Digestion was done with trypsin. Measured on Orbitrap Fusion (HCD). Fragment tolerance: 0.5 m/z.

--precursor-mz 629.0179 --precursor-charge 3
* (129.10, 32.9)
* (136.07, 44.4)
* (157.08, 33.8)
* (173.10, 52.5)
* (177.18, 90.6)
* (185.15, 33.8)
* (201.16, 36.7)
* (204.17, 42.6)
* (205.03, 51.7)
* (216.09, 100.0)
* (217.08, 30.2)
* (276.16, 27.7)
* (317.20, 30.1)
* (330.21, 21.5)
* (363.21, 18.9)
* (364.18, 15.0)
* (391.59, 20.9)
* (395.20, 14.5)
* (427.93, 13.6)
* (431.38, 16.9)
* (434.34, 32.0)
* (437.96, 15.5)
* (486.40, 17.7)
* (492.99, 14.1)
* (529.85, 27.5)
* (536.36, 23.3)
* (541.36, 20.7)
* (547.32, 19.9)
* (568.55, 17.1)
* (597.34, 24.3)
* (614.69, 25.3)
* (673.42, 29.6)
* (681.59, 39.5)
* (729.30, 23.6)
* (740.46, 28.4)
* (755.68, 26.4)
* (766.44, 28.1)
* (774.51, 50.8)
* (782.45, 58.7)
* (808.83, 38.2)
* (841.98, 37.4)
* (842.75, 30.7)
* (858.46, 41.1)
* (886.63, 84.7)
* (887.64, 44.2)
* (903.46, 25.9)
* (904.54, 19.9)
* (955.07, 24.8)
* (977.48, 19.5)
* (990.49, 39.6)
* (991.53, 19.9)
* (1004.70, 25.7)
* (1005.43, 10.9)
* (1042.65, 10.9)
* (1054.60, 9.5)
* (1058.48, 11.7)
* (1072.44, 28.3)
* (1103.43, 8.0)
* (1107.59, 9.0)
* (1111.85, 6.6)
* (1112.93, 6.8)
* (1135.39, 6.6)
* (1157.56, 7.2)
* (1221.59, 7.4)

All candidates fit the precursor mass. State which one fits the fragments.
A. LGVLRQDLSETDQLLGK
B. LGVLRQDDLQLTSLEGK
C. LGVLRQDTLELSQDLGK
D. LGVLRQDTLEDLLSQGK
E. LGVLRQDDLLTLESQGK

LGVLRQDLSETDQLLGK, choice A. Ion types: b and y; matched: 14 for A, 10 for B, 10 for C, 8 for D and 9 for E.

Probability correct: 0.99
Peaks accounted for: 204.17 y2, 317.20 y3, 673.42 y6, 774.51 y7, 903.46 y8, 990.49 y9, 808.83 y14(2+), 858.46 y15(2+), 886.63 y16(2+), 782.45 b7, 129.10 y1-18, 541.36 y5-17, 547.32 b10-18(2+), 991.53 y9 M+1